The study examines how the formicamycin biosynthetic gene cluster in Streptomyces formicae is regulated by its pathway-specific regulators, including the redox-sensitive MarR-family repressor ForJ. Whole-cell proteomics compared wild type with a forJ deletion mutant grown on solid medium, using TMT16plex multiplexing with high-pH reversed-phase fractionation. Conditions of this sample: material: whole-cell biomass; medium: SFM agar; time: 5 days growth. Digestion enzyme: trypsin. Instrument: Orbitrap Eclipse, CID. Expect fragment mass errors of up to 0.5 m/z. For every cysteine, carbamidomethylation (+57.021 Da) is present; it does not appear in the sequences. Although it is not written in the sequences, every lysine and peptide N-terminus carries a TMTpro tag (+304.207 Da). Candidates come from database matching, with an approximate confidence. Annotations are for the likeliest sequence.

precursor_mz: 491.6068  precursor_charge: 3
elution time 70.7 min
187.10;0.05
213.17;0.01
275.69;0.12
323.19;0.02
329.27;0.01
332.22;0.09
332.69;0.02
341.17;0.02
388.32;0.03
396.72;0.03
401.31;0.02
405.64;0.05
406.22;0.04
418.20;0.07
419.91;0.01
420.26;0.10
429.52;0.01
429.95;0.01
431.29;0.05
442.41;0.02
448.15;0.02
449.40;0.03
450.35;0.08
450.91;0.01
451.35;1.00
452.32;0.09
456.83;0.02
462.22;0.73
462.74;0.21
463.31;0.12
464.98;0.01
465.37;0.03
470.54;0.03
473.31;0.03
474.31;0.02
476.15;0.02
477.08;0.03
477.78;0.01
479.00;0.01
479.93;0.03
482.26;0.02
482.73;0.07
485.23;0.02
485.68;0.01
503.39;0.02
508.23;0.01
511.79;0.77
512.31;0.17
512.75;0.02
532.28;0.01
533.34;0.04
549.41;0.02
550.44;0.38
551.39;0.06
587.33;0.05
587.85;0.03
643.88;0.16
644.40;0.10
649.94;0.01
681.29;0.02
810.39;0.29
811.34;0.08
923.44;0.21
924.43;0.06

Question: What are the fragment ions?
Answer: y(1) +K 451.35, y(2) +V 550.44, b(1) +D 420.26, b(4) 2+ +EGW 396.72, b(5) +M 923.44, b(5) 2+ 462.22, b(6) 2+ +V 511.79, y(2)-NH3 533.34, y(1) 13C 452.32, y(2) 13C 551.39

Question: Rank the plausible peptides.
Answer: DEGWMVK (prob. 98%)

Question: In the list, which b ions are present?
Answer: b1, b4, b5 and b6.

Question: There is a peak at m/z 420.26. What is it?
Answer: m/z 420.26 is assigned as b(1), that is, the first residue (D), charge 1+.